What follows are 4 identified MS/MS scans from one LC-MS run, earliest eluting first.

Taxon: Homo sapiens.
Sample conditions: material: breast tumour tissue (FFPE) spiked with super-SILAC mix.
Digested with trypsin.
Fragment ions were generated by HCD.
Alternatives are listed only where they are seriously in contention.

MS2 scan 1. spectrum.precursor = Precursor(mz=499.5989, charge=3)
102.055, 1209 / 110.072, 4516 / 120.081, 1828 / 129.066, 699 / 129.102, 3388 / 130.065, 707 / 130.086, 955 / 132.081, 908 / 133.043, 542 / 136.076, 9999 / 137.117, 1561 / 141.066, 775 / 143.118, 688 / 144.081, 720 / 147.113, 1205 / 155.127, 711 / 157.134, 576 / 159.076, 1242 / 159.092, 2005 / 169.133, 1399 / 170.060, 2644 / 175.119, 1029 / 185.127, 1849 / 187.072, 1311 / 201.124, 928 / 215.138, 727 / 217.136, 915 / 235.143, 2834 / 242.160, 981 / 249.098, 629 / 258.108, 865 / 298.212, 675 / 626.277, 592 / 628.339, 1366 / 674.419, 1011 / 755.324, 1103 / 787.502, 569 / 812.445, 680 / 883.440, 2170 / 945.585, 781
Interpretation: YVEC(+57.02)SALTQKGLK
Conf.: 0.90
Modifications: carbamidomethylation on C4; Explained intensity: 38%
Peak identities: 147.113 y1 +K, 674.419 y6, 787.502 y7 +L, 945.585 y9 +SA, 129.102 y1-H2O, 130.086 y1-NH3, 235.143 a2, 102.055 imm(E), 133.043 imm(C(cam)), 136.076 imm(Y)

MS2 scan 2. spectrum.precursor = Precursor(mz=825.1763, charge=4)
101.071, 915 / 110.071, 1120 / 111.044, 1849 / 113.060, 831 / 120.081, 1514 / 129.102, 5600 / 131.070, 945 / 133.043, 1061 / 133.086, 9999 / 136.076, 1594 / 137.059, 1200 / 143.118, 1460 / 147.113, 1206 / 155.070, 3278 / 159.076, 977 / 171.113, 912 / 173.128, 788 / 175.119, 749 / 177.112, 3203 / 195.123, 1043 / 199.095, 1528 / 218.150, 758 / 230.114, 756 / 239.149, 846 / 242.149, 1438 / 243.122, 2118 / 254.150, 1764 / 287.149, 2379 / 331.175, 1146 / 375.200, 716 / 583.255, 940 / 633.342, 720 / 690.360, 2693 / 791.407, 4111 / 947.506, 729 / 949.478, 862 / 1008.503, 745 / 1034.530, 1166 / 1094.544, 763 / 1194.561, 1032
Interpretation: GTIQTGVDTSKTVLTGTKDTVC(+57.02)SGVTGAMNVAK
Conf.: 0.90
Modifications: carbamidomethylation on C22; Explained intensity: 35%
Peak identities: 147.113 y1 +K, 218.150 y2 +A, 633.342 y6, 690.360 y7 +G, 791.407 y8 +T, 947.506 y10 +GV, 1034.530 y11 +S, 1194.561 y12 +C(+57.02), 159.076 b2 +GT, 129.102 y1-H2O, 254.150 b3-H2O, 230.114 TGA internal, 101.071 imm(Q), 133.043 imm(C(cam))

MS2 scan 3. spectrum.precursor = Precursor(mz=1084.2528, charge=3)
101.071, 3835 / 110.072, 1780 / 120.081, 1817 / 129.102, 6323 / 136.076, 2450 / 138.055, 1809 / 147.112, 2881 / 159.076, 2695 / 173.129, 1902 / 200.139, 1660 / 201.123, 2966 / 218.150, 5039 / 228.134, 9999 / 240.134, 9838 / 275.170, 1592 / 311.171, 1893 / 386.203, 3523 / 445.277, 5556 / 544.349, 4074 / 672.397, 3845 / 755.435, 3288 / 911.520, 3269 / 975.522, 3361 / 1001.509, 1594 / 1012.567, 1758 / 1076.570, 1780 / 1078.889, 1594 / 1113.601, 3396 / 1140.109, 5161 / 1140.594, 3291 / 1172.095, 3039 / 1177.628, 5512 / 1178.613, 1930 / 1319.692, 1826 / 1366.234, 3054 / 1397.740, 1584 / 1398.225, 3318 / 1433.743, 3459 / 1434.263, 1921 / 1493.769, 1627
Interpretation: GTVQAGVDTTKTVLTGTKDTVTTGVM(+15.99)GAVNLAK
Conf.: 0.90
Modifications: oxidation on M26; Explained intensity: 61%
Peak identities: 147.112 y1 +K, 218.150 y2 +A, 445.277 y4 +NL, 544.349 y5 +V, 672.397 y7 +GA, 975.522 y10 +GVM(+15.99), 1076.570 y11 +T, 1177.628 y12 +T, 1319.692 y26++, 1397.740 y28++ +GV, 159.076 b2 +GT, 386.203 b4 +VQ, 129.102 y1-H2O, 200.139 y2-H2O, 201.123 y2-NH3, 755.435 y8-CH4SO, 240.134 b3-H2O, 228.134 VQ internal, 101.071 imm(Q)

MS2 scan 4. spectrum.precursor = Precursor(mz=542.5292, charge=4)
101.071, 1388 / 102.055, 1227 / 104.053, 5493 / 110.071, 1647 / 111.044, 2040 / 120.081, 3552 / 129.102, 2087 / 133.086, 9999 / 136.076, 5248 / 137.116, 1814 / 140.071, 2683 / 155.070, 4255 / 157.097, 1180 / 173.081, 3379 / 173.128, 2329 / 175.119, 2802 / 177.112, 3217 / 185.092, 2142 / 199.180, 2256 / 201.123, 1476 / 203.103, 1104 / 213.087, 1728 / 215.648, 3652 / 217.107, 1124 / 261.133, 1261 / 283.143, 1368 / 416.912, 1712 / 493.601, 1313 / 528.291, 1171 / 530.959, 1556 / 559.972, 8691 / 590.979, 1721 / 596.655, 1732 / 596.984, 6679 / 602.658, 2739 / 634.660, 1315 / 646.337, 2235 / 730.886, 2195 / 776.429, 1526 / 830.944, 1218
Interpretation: ETMQSLNDRLASYLDRVR
Conf.: 0.90
Modifications: none; Explained intensity: 45%
Peak identities: 175.119 y1 +R, 215.648 y3++ +RV, 416.912 y10+++, 530.959 y13+++ +LND, 559.972 y14+++ +S, 602.658 y15+++ +Q, 646.337 y16+++ +M, 528.291 y4-NH3, 730.886 y12-NH3++, 830.944 y14-NH3++, 213.087 b2-H2O, 102.055 a1, 203.103 a2, 173.128 SL-CO internal, 201.123 SL internal, 101.071 imm(Q), 104.053 imm(M), 136.076 imm(Y)